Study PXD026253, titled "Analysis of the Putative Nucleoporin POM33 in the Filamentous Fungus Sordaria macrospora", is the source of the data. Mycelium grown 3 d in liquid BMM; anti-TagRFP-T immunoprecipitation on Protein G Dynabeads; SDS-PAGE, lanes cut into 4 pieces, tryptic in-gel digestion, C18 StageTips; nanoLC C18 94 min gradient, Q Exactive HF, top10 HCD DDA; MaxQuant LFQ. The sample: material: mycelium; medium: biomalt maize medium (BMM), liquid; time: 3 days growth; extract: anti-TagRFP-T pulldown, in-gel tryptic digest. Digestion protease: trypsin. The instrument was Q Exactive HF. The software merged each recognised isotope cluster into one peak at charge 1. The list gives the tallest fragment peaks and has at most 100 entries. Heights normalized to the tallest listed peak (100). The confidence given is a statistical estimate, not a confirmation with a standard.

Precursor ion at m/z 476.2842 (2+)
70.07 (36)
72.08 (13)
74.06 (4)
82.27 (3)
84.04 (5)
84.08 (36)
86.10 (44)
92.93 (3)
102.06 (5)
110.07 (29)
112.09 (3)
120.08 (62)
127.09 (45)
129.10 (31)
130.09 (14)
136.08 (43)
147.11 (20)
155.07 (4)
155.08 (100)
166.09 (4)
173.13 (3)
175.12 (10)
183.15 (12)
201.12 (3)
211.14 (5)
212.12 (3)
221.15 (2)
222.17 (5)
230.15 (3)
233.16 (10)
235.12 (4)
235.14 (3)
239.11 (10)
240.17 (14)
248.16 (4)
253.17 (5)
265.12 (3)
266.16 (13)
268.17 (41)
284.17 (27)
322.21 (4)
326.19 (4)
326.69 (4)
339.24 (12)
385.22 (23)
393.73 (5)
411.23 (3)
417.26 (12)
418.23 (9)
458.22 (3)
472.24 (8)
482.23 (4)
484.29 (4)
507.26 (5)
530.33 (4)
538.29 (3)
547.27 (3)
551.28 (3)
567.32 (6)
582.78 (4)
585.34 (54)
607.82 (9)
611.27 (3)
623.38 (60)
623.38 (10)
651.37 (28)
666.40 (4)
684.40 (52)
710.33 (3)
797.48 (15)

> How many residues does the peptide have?
Residues: 9.

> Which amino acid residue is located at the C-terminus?
Lysine, written K.

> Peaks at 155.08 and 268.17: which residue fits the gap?
With a residue mass of 113.08, leucine or isoleucine (L/I) matches the gap of 113.09.

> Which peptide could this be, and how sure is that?
1) GPLVTVTHK 99%

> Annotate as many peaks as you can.
imm(P) (70.07); imm(V) (72.08); imm(T) (74.06); imm(K-NH3) (84.08); imm(L/I) (86.10); imm(H) (110.07); a2 (127.09); y1-H2O (129.10); y1-NH3 (130.09); y1 (147.11); b2 (155.08); int VT-CO (173.13); int PL-CO (183.15); int VT (201.12); int PL (211.14); int TH (239.11); a3 (240.17); y2-H2O (266.16); b3 (268.17); y2 (284.17); y3 (385.22); y4 (484.29); y5-H2O (567.32); y5 (585.34); y6-H2O (666.40); y6 (684.40); y7 (797.48)

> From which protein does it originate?
homoisocitrate dehydrogenase (SMACR_00496, A0A8S9A0K1), residues 186 to 194.

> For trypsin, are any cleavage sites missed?
There are none.

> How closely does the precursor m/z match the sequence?
The error is -1.1 ppm relative to the theoretical m/z of 476.2847.

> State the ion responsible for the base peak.
That peak, m/z 155.08, is b2: the first 2 residues (GP), charge 1+.